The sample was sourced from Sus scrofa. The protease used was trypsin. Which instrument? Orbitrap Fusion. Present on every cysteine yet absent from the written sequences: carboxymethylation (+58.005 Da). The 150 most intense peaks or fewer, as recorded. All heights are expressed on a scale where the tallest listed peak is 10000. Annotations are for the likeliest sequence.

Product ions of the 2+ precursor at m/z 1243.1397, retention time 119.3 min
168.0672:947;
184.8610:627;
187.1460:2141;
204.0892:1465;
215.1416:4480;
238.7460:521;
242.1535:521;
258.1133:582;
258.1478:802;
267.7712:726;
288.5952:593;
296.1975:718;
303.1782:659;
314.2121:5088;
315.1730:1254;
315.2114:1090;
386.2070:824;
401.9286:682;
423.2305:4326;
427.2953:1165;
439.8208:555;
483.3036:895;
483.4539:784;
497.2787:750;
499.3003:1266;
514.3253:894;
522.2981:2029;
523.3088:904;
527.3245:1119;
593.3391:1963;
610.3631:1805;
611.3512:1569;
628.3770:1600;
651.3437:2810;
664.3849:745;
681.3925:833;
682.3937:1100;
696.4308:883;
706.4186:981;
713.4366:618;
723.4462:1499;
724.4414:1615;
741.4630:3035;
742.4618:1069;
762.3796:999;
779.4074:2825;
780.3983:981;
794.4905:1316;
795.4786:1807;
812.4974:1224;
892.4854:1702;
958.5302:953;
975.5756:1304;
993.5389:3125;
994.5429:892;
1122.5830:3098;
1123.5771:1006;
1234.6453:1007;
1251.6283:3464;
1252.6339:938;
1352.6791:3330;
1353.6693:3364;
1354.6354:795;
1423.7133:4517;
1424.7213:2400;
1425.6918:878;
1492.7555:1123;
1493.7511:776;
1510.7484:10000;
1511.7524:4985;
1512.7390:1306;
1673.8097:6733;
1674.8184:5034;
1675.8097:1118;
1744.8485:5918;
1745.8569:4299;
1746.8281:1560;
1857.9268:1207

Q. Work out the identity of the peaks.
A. y3 (423.2305); y4 (522.2981); y5 (651.3437); y6 (779.4074); y7 (892.4854); y8 (993.5389); y9 (1122.5830); y10 (1251.6283); y11 (1352.6791); y12 (1423.7133); y13 (1510.7484); y14 (1673.8097); y15 (1744.8485); y16 (1857.9268); b2 (215.1416); b3 (314.2121); b4 (427.2953); b5 (514.3253); b6 (628.3770); b7 (741.4630); b8 (812.4974); b9 (975.5756); b14 (1492.7555); y2-H2O (258.1478); y6-NH3 (762.3796); b3-H2O (296.1975); b6-H2O (610.3631); b6-NH3 (611.3512); b7-H2O (723.4462); b7-NH3 (724.4414); b8-H2O (794.4905); b8-NH3 (795.4786); b9-NH3 (958.5302); a2 (187.1460); precursor-NH3^2+ (1234.6453); LQ internal (242.1535); QE internal (258.1133); LSN internal (315.1730); SNLA internal (386.2070); b7 M+1 (742.4618); y8 M+1 (994.5429); y9 M+1 (1123.5771); y10 M+1 (1252.6339); y12 M+1 (1424.7213); b14 M+1 (1493.7511); y13 M+1 (1511.7524); y14 M+1 (1674.8184); y14 M+2 (1675.8097); y15 M+1 (1745.8569)

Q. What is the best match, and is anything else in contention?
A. TLVLSNLAYSATEETLQEVFEK
Probability correct: 0.99
Other possibilities: none close

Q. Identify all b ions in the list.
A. b2, b3, b4, b5, b6, b7, b8, b9 and b14.

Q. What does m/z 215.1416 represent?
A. The peak at m/z 215.1416 is b2: the first 2 residues (TL), charge 1+.